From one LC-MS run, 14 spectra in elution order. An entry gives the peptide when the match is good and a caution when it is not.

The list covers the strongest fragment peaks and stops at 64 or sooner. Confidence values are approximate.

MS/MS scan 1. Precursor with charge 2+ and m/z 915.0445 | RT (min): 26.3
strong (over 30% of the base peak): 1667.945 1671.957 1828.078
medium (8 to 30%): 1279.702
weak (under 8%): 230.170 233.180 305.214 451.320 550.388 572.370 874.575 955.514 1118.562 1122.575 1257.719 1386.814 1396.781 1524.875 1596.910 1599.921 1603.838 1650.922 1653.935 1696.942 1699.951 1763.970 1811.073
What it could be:
#1 [+304.2071]-HK[+304.2071]PGGGDVK[+304.2071], carrying a sodium ion in place of a proton (+21.982 Da) at an undetermined site (prob. 0.40)
Fragment assignments:
* 1279.702 = b7
* 955.514 = y7
* 874.575 = b2
* 550.388 = y2
* 305.214 = cleaved tag
* 451.320 = y1

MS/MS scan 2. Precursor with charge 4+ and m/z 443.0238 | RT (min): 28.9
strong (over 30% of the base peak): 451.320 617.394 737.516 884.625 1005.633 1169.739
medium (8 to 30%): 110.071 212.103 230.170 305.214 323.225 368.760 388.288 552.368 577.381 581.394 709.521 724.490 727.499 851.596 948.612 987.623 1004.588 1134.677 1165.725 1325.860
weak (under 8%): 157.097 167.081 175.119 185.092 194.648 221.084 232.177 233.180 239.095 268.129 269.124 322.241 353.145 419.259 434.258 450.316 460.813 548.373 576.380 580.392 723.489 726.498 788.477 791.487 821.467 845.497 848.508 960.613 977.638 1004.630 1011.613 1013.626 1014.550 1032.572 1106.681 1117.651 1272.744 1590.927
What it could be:
#1 [+304.2071]-K[+304.2071]PNGET[-18.0106]TK[+304.2071] (prob. 0.85)
Precursor mass error: -0.2 ppm; Share of listed intensity explained: 49%; From protein: Sodium/calcium exchanger 1 (Slc8a1, Q01728); Stretches of unproven order: P2-N3
Fragment assignments:
* 737.516 = b1
* 451.320 = y1
* 617.394 = y3-18
* 1005.633 = b4
* 305.214 = cleaved tag
* 948.612 = b3
* 709.521 = a1
* 552.368 = y2
* 1134.677 = b5
* 987.623 = b4-18
* 212.103 = int. PN
* 977.638 = a4
* 1032.572 = y7
* 167.081 = int. T[-18.0106]T-18
* 1106.681 = a5
* 821.467 = y5
* 1117.651 = b5-17
* 1014.550 = y7-18
* 269.124 = int. PNG
* 157.097 = int. T[-18.0106]T-28
* 185.092 = int. T[-18.0106]T

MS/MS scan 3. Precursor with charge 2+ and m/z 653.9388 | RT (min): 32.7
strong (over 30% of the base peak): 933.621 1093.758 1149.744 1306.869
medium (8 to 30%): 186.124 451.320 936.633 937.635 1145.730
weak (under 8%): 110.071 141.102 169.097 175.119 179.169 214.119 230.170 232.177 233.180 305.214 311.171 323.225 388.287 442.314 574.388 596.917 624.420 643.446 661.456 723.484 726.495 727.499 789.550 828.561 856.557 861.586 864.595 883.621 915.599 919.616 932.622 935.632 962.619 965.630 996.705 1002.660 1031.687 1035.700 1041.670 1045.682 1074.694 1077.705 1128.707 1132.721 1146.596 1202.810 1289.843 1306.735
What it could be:
#1 AAAPLK[+304.2071]K[+304.2071] (prob. 0.85)
Precursor mass error: +0.1 ppm; Share of listed intensity explained: 45%; From protein: Nucleolar and coiled-body phosphoprotein 1 (Nolc1, P41777); Stretches of unproven order: none
Fragment assignments:
* 1093.758 = y4
* 1306.869 = p
* 186.124 = a3
* 451.320 = y1
* 643.446 = int. PLK[+304.2071]
* 214.119 = b3
* 856.557 = b6
* 305.214 = cleaved tag
* 883.621 = y2
* 996.705 = y3
* 574.388 = y5-17^2+
* 311.171 = b4
* 828.561 = a6

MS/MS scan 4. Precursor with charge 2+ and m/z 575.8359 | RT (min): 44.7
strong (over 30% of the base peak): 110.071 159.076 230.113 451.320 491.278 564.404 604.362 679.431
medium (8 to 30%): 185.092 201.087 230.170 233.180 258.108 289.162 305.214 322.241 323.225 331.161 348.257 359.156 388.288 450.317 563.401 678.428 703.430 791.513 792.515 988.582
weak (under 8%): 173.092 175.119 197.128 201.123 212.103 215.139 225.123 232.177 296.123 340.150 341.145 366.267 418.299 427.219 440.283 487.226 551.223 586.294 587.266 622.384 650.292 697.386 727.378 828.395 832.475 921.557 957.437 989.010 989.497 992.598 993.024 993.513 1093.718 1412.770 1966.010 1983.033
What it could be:
#1 TGAELDIK[+304.2071] (prob. 0.99)
Precursor mass error: +0.6 ppm; Share of listed intensity explained: 51%; From protein: Microtubule-associated protein 1B (Map1b, P15205); Stretches of unproven order: T1-G2
Fragment assignments:
* 451.320 = y1
* 679.431 = y3
* 159.076 = b2
* 564.404 = y2
* 230.113 = b3
* 792.515 = y4
* 359.156 = b4
* 201.087 = int. AE
* 305.214 = cleaved tag
* 258.108 = int. GAE
* 331.161 = a4
* 212.103 = b3-18
* 341.145 = b4-18
* 921.557 = y5
* 173.092 = int. AE-28
* 587.266 = b6
* 992.598 = y6

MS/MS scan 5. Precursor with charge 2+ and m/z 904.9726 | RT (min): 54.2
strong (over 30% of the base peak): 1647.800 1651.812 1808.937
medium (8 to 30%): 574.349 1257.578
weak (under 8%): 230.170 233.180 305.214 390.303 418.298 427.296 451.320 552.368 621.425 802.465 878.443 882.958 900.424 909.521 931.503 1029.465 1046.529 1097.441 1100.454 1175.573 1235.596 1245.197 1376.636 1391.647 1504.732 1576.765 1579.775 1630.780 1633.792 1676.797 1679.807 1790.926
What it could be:
#1 [+304.2071]-ISEEDELDTK[+304.2071] with a sodium ion in place of a proton (+21.982 Da); the site is not settled (prob. 0.40)
Fragment assignments:
* 1808.937 = p
* 1257.578 = b8
* 931.503 = y5
* 1391.647 = y9
* 418.298 = b1
* 552.368 = y2
* 878.443 = b5
* 305.214 = cleaved tag
* 1046.529 = y6
* 1175.573 = y7
* 451.320 = y1
* 1029.465 = b6
* 390.303 = a1

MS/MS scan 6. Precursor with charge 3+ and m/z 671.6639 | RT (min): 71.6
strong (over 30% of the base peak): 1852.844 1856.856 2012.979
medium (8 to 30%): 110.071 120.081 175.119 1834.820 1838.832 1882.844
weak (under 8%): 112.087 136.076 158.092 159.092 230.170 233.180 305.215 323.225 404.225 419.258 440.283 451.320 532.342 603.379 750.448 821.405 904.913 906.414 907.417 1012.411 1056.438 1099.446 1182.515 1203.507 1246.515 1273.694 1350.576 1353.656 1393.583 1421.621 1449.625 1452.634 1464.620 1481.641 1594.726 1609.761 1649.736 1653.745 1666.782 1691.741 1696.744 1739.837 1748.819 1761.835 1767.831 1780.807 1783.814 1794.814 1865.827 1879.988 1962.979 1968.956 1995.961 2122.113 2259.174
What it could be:
#1 [+304.2071]-NIAFFSTNC[+57.0215]VEGTAR with a sodium ion in place of a proton (+21.982 Da) (unlocalised) (prob. 0.90)
From protein: Sodium/potassium-transporting ATPase subunit alpha-1 (Atp1a1, P06685)
Fragment assignments:
* 2012.979 = p
* 175.119 = y1
* 120.081 = imm. F
* 404.225 = y4
* 1767.831 = b13
* 603.379 = b3
* 532.342 = b2
* 1464.620 = y13-17
* 1099.446 = y10-17
* 750.448 = b4
* 1393.583 = y12-17
* 1246.515 = y11-17
* 419.258 = b1
* 1609.761 = b11
* 1481.641 = y13
* 1594.726 = y14
* 1739.837 = a13
* 305.215 = cleaved tag
* 1666.782 = b12
* 158.092 = y1-17
* 112.087 = imm. R-17
* 1012.411 = y9-17

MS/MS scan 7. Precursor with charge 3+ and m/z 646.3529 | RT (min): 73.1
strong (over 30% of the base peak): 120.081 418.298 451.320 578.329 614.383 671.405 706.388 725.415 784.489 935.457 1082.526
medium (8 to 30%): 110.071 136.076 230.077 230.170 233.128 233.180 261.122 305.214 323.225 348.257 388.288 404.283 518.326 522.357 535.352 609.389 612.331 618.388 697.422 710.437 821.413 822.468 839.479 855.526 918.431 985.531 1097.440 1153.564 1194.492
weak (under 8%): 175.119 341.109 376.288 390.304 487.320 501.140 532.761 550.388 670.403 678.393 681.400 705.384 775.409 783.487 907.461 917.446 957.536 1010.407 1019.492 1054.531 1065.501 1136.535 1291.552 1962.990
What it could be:
#1 [+304.2071]-LC[+57.0215]QN[+0.9840]NFALGYK[+304.2071] (prob. 0.95)
Precursor mass error: -0.3 ppm; Share of listed intensity explained: 61%; From protein: Non-selective voltage-gated ion channel VDAC3 (Vdac3, Q9R1Z0); Stretches of unproven order: none
Fragment assignments:
* 671.405 = y3
* 120.081 = imm. F
* 935.457 = b5
* 451.320 = y1
* 1082.526 = b6
* 578.329 = b2
* 418.298 = b1
* 706.388 = b3
* 784.489 = y4
* 614.383 = y2
* 136.076 = imm. Y
* 305.214 = cleaved tag
* 1153.564 = b7
* 821.413 = b4
* 230.077 = int. N[+0.9840]N
* 855.526 = y5
* 918.431 = b5-17
* 907.461 = a5
* 1065.501 = b6-17
* 390.304 = a1
* 1136.535 = b7-17
* 678.393 = a3
* 1054.531 = a6
* 917.446 = b5-18

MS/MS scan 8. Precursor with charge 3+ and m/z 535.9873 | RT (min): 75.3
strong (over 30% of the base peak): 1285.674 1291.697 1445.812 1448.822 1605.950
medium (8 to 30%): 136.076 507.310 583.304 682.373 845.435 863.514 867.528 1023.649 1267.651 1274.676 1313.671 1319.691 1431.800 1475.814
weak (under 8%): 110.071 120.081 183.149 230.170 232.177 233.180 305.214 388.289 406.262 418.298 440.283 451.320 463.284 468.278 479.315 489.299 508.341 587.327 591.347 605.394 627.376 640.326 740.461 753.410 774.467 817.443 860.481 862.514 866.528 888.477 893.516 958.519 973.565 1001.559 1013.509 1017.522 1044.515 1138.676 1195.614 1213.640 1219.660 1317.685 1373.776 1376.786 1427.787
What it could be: none found

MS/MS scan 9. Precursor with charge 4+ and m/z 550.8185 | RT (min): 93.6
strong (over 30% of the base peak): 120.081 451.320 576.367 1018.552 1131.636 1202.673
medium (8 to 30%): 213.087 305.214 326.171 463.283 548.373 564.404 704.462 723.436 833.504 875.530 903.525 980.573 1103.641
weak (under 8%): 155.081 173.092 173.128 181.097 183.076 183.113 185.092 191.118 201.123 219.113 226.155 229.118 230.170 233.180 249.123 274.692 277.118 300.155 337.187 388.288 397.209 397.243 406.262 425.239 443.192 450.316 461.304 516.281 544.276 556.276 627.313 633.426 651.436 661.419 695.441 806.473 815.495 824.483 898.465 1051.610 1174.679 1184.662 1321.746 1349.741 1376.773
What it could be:
#1 [+304.2071]-TGLFTPD[-18.0106]LAFEATVK[+304.2071] (prob. 0.65)
#2 [+304.2071]-TGLFTPDLAFEAT[-18.0106]VK[+304.2071] (prob. 0.10)
The fragments leave the site open.
Fragment assignments for the leading candidate:
* 1018.552 = b7
* 451.320 = y1
* 1202.673 = b9
* 1131.636 = b8
* 120.081 = imm. F
* 576.367 = b3
* 723.436 = b4
* 1103.641 = a8
* 704.462 = y4-18
* 463.283 = b2
* 548.373 = a3
* 903.525 = b6-18
* 833.504 = y5-18
* 980.573 = y6-18
* 305.214 = cleaved tag
* 824.483 = b5
* 651.436 = y3
* 173.128 = int. TV-28
* 277.118 = int. FE
* 1051.610 = y7-18
* 443.192 = int. FTPD[-18.0106]
* 695.441 = a4
* 406.262 = b1
* 1174.679 = a9
* 249.123 = int. FT
* 1349.741 = b10
* 191.118 = int. AF-28
* 201.123 = int. TV
* 1184.662 = b9-18
* 155.081 = int. AT-18
* 806.473 = b5-18
* 219.113 = int. AF
* 1376.773 = y10
* 633.426 = y3-18
* 1321.746 = a10
* 183.113 = int. TV-18
* 173.092 = int. AT

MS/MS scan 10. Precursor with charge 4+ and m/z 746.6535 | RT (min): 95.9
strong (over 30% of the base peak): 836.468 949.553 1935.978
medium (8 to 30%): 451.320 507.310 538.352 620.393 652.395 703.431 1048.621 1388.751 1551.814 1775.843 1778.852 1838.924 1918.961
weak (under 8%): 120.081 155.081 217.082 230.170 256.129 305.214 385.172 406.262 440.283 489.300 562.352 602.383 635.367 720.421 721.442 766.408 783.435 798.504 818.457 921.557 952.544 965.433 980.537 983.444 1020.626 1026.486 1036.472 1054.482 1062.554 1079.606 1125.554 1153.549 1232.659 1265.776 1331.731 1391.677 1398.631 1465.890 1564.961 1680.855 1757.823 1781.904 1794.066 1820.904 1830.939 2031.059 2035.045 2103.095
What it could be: unknown

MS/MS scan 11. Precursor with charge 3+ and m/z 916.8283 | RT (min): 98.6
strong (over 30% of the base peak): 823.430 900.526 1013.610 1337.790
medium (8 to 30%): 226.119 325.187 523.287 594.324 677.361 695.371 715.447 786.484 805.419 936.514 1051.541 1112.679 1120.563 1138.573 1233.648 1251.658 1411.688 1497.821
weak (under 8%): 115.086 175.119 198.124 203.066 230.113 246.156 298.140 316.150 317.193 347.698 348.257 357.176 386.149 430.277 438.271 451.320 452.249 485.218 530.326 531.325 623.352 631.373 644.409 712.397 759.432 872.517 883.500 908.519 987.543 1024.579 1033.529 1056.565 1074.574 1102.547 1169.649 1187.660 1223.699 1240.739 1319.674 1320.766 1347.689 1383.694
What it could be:
#1 [+304.2071]-M[+15.9949]AATQIDSLC[+57.0215]PQVINAALTLAAR (prob. 0.99)
Precursor mass error: -0.1 ppm; Share of listed intensity explained: 96%; From protein: Catenin alpha-2 (Ctnna2, A0ABK0LFY4); Stretches of unproven order: none
Fragment assignments:
* 1337.790 = y13
* 823.430 = b5
* 1013.610 = y10
* 900.526 = y9
* 594.324 = b3
* 1112.679 = y11
* 936.514 = b6
* 695.371 = b4
* 226.119 = int. PQ
* 1497.821 = y14
* 1120.563 = b8-18
* 1138.573 = b8
* 805.419 = b5-18
* 677.361 = b4-18
* 325.187 = int. PQV
* 1051.541 = b7
* 715.447 = y7
* 786.484 = y8
* 1411.688 = b10
* 1251.658 = b9
* 523.287 = b2
* 1233.648 = b9-18
* 1240.739 = y12
* 987.543 = b7-64
* 531.325 = y5
* 644.409 = y6
* 298.140 = int. IDS-18
* 386.149 = int. C[+57.0215]PQ
* 759.432 = b5-64
* 452.249 = b1
* 175.119 = y1
* 1347.689 = b10-64
* 1074.574 = b8-64
* 1033.529 = b7-18
* 230.113 = int. TQ
* 317.193 = y3
* 872.517 = b6-64
* 1320.766 = y13-17
* 438.271 = int. PQVI
* 1223.699 = y12-17
* 1187.660 = b9-64
* 485.218 = int. C[+57.0215]PQV
* 198.124 = int. PQ-28
* 430.277 = y4
* 1383.694 = a10
* 316.150 = int. IDS
* 530.326 = b3-64
* 631.373 = b4-64
* 883.500 = y9-17
* 203.066 = int. DS
* 246.156 = y2
* 623.352 = int. PQVINA
* 908.519 = a6
* 357.176 = int. QID

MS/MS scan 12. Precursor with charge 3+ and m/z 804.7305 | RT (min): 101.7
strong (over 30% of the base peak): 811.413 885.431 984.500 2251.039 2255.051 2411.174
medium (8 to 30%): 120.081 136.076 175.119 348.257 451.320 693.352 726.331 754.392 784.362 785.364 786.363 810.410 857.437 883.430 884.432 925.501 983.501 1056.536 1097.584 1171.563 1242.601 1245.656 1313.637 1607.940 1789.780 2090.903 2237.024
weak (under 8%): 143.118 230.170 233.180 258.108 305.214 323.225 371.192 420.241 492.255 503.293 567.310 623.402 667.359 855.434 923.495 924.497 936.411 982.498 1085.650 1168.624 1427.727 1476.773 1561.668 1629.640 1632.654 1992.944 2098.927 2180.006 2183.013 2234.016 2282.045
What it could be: unassigned

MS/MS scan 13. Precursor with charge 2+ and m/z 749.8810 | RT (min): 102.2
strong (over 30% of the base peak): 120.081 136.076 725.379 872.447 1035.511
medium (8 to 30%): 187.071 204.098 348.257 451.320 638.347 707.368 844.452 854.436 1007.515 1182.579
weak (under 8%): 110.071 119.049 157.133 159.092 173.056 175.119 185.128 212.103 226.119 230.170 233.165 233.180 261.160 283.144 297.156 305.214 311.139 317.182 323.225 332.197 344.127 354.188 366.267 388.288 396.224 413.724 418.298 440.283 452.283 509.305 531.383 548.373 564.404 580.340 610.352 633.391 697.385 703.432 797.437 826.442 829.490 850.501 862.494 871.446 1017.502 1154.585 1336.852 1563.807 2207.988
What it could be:
#1 [+304.2071]-FGESFYFLAN (prob. 0.99)
Precursor mass error: +0.7 ppm; Share of listed intensity explained: 83%; Stretches of unproven order: A9-N10
Fragment assignments:
* 120.081 = imm. F
* 872.447 = b5
* 1035.511 = b6
* 136.076 = imm. Y
* 725.379 = b4
* 707.368 = b4-18
* 854.436 = b5-18
* 1182.579 = b7
* 1007.515 = a6
* 844.452 = a5
* 638.347 = b3
* 204.098 = y2
* 187.071 = y2-17
* 1154.585 = a7
* 452.283 = b1
* 233.165 = int. FL-28
* 283.144 = int. FY-28
* 305.214 = cleaved tag
* 261.160 = int. FL
* 311.139 = int. FY
* 185.128 = int. LA
* 157.133 = int. LA-28
* 509.305 = b2
* 697.385 = a4
* 1017.502 = b6-18
* 610.352 = a3
* 332.197 = int. FLA
* 317.182 = y3

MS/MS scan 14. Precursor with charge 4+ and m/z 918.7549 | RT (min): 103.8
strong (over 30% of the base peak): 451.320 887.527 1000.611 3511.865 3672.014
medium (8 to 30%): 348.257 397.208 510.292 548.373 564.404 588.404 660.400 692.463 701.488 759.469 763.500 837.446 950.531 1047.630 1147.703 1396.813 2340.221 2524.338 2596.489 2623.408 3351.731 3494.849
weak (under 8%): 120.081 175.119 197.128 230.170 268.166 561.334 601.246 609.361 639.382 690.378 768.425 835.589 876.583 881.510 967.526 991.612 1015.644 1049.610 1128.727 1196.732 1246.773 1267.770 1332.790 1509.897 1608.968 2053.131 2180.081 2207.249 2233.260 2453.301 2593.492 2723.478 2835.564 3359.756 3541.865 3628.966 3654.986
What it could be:
#1 [+304.2071]-VK[+304.2071]EDEDDK[+304.2071]TVMDLAVVLFETATLR, carrying a sodium ion in place of a proton (+21.982 Da) at an undetermined site (prob. 0.40)
Fragment assignments:
* 3672.014 = p
* 2524.338 = b14
* 2623.408 = b15
* 2340.221 = b12
* 837.446 = y7
* 950.531 = y8
* 2453.301 = b13
* 561.334 = y5
* 120.081 = imm. F
* 1332.790 = y12
* 2835.564 = b17
* 2233.260 = y17
* 690.378 = y6
* 175.119 = y1

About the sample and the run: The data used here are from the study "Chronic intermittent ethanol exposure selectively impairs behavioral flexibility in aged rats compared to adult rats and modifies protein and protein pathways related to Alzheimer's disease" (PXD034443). Origin (species): Rattus norvegicus. Experimental condition: material: hippocampus; time: aged (70 weeks old at start); tmt mix: ethanol gavage and water gavage rats; fraction: 10. Digest: trypsin. The spectra were recorded on Q Exactive HF.